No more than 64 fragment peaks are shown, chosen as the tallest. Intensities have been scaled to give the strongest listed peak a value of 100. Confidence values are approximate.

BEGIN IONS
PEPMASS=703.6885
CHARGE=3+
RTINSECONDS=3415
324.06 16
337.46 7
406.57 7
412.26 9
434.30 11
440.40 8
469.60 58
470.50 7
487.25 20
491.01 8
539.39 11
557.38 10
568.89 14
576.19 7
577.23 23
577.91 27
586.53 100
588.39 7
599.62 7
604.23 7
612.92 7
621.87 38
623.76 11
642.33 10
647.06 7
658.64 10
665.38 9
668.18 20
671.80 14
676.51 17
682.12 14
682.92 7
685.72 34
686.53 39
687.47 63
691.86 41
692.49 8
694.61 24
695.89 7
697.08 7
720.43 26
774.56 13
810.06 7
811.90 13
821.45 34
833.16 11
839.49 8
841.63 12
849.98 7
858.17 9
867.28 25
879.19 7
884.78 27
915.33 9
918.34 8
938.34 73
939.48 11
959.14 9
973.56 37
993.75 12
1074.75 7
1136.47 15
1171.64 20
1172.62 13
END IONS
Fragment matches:
973.56: y9
487.25: y9^2
1074.75: y10
1171.64: y11
586.53: y11^2
621.87: y12^2
849.98: y16^2
324.06: b2
720.43: b6
867.28: b7
938.34: b8
1136.47: b10
568.89: b10^2
612.92: y12-H2O^2
686.53: y13-H2O^2
682.12: b12-H2O^2
811.90: b14-H2O^2
469.60: y5 or b8^2
939.48: b8 iso1
1172.62: y11 iso1
Putative IDs:
1) C(+57.02)YSPLVFAPTPFPYPGPAK (0.90)
Modifications: carbamidomethylation on C1 | Backbone bonds with an ion: 7 of 18 | Neutral mass: 2108.044 Da | Peptide ends: one end was not made by the enzyme | Residues the ladder does not order: C1-Y2, P4-V6, P11-K19

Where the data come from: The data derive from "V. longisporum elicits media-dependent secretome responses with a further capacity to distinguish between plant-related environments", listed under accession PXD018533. Organism: Verticillium longisporum. Sample details: strain: Vl43; material: culture supernatant (exoproteome); medium: simulated xylem medium; time: 4 days in test medium after 4 days pre-culture. The digestion used trypsin. Mass spectrometer: LTQ Orbitrap Velos. Fragmentation method: CID. Expect fragment mass errors of up to 0.5 m/z.